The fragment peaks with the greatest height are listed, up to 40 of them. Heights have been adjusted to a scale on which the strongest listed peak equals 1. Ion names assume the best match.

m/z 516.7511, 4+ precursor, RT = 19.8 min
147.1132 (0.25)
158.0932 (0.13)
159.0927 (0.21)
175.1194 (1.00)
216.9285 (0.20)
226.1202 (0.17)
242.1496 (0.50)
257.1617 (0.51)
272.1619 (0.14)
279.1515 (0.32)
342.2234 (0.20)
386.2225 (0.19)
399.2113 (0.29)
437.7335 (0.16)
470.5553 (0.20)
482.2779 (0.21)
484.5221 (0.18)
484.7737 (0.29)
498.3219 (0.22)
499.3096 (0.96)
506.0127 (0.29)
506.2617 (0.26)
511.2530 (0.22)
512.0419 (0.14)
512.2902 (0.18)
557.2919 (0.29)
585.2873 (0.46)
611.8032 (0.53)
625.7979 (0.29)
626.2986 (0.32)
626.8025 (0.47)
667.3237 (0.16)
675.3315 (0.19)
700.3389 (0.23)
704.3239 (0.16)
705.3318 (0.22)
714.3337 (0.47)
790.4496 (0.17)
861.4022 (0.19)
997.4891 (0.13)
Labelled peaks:
y1: 147.11
immonium W: 159.09
b4: 399.21
a5: 557.29
b5: 585.29
y10^2: 611.80
y11-NH3^2: 667.32
b6: 714.33
y8: 997.49
Assignment: ARGNWEQPQNQNQTQHK
Match confidence: probable, 90%
Modifications: none
Mass error: +3.5 ppm
Share of listed intensity explained: 24%
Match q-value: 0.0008
Measured neutral mass: 2062.975 Da
Residues the ladder does not order: A1-N4, P8-Q9, N10-H16

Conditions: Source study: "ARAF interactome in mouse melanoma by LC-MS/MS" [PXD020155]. Biological source: Mus musculus. Experimental condition: strain: NRAS-mutated mouse melanoma cells; material: cultured melanoma cells; medium: HAM F-12 with 10% fetal bovine serum; extract: anti-ARAF immunoprecipitation, on-bead tryptic digest. Peptides were produced with trypsin as the protease. Tandem mass spectra were obtained on Q Exactive HF-X by means of HCD fragmentation.